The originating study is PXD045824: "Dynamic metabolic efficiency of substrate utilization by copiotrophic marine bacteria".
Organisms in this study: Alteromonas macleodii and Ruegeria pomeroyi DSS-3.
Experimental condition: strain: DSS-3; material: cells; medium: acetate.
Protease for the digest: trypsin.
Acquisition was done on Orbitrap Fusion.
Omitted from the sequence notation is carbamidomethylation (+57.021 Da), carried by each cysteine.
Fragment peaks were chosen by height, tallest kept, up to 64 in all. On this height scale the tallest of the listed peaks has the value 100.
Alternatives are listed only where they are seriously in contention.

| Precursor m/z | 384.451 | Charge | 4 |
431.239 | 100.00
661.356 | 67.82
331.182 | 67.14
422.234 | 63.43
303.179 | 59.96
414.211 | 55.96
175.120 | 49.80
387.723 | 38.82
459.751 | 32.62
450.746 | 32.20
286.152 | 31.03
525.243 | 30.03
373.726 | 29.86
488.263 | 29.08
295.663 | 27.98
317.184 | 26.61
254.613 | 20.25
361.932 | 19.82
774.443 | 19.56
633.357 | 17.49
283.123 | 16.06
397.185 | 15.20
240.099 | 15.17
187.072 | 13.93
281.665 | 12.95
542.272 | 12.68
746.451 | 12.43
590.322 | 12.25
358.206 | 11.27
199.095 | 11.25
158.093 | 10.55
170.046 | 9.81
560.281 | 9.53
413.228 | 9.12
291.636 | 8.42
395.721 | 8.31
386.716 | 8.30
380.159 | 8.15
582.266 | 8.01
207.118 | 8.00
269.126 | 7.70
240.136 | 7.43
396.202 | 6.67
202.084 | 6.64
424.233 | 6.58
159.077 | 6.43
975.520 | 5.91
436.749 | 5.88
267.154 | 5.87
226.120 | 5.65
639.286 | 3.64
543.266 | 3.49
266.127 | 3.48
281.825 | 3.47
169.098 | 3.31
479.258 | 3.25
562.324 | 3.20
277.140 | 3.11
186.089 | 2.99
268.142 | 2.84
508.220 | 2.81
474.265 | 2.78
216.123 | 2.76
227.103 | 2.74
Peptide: AGHRPAALSGGEQQR
Reliability: very strong
Mods: none | Molecular formula: C62H103N25O21 | Calculated monoisotopic mass: 1533.7760 Da | Intensity explained: 65% | Source protein: Lipoprotein-releasing system ATP-binding protein LolD (lolD, Q5LUD0) | Position in protein: 140-154 | Organism: Ruegeria pomeroyi | Neutral mass: 1533.775 Da | Order taken from the database: A1-H3, R4-A6, S9-G10
Peak labels:
y1-NH3	158.09
internal-GE-CO	159.08
internal-PA	169.10
y1	175.12
internal-GE	187.07
internal-SGG	202.08
y3++	216.12
internal-PAA	240.14
b3	266.13
y2-NH3	286.15
b6++	295.66
y2	303.18
b7++	331.18
b8++	387.72
y3-H2O	413.23
y3-NH3	414.21
y3	431.24
b10-H2O++	450.75
b10++	459.75
b11-H2O++	479.26
b11++	488.26
y4-H2O	542.27
y4	560.28
a6	562.32
b6	590.32
a7	633.36
b7	661.36
a8	746.45
b8	774.44
b11	975.52